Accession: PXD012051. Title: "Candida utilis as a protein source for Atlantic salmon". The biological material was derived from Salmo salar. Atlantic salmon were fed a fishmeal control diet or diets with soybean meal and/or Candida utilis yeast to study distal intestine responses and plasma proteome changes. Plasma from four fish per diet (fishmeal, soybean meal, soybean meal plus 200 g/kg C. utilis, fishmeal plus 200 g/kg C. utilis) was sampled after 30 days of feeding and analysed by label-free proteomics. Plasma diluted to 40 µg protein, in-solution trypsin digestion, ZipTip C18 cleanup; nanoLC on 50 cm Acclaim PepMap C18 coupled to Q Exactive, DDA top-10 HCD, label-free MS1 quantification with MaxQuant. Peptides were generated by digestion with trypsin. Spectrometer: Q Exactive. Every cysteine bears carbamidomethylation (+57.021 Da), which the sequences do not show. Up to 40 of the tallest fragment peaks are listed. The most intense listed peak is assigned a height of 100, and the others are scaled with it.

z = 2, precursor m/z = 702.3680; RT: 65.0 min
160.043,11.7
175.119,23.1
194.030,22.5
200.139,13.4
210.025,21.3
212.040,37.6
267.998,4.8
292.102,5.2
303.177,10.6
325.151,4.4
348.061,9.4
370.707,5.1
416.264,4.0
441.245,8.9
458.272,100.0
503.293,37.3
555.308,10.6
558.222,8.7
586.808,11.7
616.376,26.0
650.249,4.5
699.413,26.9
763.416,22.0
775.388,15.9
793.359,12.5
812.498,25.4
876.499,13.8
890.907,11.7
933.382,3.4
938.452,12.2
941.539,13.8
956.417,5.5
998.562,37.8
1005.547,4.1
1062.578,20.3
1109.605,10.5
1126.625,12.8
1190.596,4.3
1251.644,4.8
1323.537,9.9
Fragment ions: y1 (175.119), y2 (303.177), b3-NH3 (325.151), y3 (416.264), y4 (503.293), y10-H2O²⁺ (586.808), y5 (616.376), y6-CH4SO (699.413), y6 (763.416), y7-CH4SO (812.498), y7 (876.499), y8-CH4SO (941.539), y9-CH4SO (998.562), y8 (1005.547), y9 (1062.578), y10-CH4SO (1126.625)
Peptide candidates:
1. VNQGELM(+15.99)LSLQR, 99%
Modifications: oxidation on M7; Elemental formula: C58H102N18O20S; Monoisotopic mass: 1402.7238 Da; Matched intensity: 45%; Bond coverage: 9 of 11; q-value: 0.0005; Protein match: Alpha-2-macroglobulin isoform X1 (LOC106612540, A0ABM3FAX4); Residues: 526-537; Protein's organism: Salmo salar; Measured neutral mass: 1402.721 Da; Stretches of unproven order: V1-Q3